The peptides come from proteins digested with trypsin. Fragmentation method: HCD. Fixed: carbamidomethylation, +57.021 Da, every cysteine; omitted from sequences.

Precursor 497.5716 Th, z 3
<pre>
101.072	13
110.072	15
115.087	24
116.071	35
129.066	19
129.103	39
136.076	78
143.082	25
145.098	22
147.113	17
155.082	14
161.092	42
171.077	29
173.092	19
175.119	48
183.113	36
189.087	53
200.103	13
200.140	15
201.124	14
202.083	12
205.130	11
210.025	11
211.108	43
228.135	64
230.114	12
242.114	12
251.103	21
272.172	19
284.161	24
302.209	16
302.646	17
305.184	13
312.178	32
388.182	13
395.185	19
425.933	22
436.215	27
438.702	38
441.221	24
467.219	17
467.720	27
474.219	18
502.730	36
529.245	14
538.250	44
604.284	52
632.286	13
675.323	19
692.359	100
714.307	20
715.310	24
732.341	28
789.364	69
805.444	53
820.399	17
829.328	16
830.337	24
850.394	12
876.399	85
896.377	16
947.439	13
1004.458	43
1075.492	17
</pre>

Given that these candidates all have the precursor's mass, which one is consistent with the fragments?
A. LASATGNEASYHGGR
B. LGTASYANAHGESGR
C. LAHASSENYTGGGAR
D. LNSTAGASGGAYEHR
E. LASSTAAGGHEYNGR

D, i.e. LNSTAGASGGAYEHR.

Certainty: 99%
What each peak is: 101.07 = AG-28 internal, 110.07 = immonium H, 129.07 = AG internal, 136.08 = immonium Y, 145.10 = TA-28 internal, 155.08 = TA-18 internal, 161.09 = ST-28 internal, 171.08 = ST-18 internal, 173.09 = TA internal, 175.12 = y1, 189.09 = ST internal, 200.10 = AGA internal, 200.14 = a2, 202.08 = NS internal, 211.11 = b2-17, 228.14 = b2, 230.11 = TAG internal, 302.65 = y4^2, 312.18 = y2, 395.19 = y7^2, 438.70 = y8^2, 441.22 = y3, 474.22 = y9^2, 502.73 = y10^2, 529.25 = y11-18^2, 538.25 = y11^2, 604.28 = y4, 632.29 = y13^2, 675.32 = y5, 715.31 = y6-17, 732.34 = y6, 789.36 = y7, 876.40 = y8, 947.44 = y9, 1004.46 = y10, 1075.49 = y11